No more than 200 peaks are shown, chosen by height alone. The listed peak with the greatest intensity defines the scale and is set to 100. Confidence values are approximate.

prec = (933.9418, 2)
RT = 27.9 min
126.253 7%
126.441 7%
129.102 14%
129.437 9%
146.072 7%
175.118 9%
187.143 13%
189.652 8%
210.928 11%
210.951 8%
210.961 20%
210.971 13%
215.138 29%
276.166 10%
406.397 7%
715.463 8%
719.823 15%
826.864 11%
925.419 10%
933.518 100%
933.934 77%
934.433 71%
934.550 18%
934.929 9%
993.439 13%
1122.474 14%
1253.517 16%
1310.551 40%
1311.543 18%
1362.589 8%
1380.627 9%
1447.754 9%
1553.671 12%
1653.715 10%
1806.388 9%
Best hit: TLVDKGMETC(+57.02)NNEVTR (confidence 99%)
Calculated monoisotopic mass: 1865.8611 Da | Intensity explained: 57% | Cleavages seen: 9 of 15
Fragment assignments: 933.934 precursor^2 | 934.433 precursor^2 13C | 1310.551 y11 | 215.138 b2 | 1311.543 y11 13C | 1253.517 y10 | 719.823 y12^2 | 1122.474 y9 | 187.143 a2 | 993.439 y8 | 1553.671 y13 | 826.864 y14^2 | 925.419 precursor-NH3^2 | 276.166 y2 | 175.118 y1 | 934.929 precursor^2 13C2

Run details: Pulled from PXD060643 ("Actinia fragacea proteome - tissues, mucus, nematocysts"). Source species: Actinia fragacea. Sample conditions: material: nematocysts; extract: SDT buffer protein extract, trypsin digest. Digestion: trypsin. Spectra from Q Exactive HF.